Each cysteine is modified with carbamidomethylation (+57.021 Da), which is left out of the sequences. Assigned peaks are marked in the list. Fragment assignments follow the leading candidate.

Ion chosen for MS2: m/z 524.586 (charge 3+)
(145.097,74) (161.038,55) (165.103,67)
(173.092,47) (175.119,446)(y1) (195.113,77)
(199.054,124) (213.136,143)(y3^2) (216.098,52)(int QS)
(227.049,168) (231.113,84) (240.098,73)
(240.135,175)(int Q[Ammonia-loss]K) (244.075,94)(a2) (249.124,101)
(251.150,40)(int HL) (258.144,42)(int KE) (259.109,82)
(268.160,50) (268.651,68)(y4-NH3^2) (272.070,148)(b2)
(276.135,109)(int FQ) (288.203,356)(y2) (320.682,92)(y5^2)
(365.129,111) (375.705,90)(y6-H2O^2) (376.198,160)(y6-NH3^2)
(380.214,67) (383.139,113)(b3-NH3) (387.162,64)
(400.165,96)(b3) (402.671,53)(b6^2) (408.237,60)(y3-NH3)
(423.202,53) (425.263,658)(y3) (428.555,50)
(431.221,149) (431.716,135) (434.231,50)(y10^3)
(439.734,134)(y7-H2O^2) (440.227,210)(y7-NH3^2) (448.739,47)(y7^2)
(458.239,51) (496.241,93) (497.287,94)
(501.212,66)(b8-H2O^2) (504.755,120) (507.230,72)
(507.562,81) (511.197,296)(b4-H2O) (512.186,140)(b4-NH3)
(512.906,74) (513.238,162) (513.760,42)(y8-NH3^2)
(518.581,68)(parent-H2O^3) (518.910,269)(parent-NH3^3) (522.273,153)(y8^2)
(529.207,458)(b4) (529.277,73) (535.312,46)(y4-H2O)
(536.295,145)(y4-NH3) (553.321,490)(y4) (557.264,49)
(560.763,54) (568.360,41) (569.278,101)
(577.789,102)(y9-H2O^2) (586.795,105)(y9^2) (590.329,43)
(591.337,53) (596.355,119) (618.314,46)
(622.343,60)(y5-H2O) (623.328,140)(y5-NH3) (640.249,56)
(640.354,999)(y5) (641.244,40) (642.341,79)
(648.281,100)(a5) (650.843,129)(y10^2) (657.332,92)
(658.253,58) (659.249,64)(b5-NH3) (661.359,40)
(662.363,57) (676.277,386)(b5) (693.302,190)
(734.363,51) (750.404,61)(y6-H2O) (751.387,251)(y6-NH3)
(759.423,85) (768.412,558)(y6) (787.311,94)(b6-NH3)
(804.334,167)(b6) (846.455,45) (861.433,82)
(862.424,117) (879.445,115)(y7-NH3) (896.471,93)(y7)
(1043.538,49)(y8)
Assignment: CQ[Ammonia-loss]KEFQQSQHLR
Probability correct: 0.90
Elemental formula: C66H102N22O21S
Intensity explained: 70%
Backbone bonds with an ion: 10 of 11
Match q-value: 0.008
Residues whose order the peaks leave open: C1-Q2

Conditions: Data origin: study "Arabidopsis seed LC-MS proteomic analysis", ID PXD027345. Organism(s): Arabidopsis thaliana. Experimental condition: strain: Columbia-0; material: germinating seeds; genotype: wild type; extract: total protein, chloroform/methanol precipitation, tryptic digest. Cleavage enzyme: trypsin. MS/MS on Q Exactive HF, fragmentation by HCD.